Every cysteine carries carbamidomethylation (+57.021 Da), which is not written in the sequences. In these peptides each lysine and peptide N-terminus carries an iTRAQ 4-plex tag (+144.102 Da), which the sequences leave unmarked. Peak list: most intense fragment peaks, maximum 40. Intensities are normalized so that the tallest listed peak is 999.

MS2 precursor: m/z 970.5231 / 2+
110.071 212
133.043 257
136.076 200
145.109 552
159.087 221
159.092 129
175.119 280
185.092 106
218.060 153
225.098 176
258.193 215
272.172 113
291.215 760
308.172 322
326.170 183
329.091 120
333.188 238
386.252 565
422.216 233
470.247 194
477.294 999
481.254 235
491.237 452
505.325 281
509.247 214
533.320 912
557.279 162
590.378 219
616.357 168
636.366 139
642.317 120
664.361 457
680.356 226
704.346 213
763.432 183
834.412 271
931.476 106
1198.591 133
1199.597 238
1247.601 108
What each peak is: y1+ +K 291.215, y2+ +W 477.294, y3+ +I 590.378, b1+ +Y 308.172, b2+ +N 422.216, b3+ +S 509.247, b6+ +PLD 834.412, b3-H2O+ 491.237, a3+ 481.254, internal-PLD 326.170, Imm-Y 136.076, Imm-W 159.092, intact tag 145.109
Top candidate: YNSPLDTTNSLIWK (prob. 99%)
Formula: C83[13C]6H138N20[15N]2O26
Monoisotopic mass: 1939.0295 Da
Mass error: +1.1 ppm
Cleavages seen: 7 of 13

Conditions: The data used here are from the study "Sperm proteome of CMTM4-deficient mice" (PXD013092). The sample analysed here came from Mus musculus. Sample conditions: material: sperm; itraq mix: Cmtm4 knockout and wild type. The digesting enzyme was trypsin. Which instrument? Q Exactive.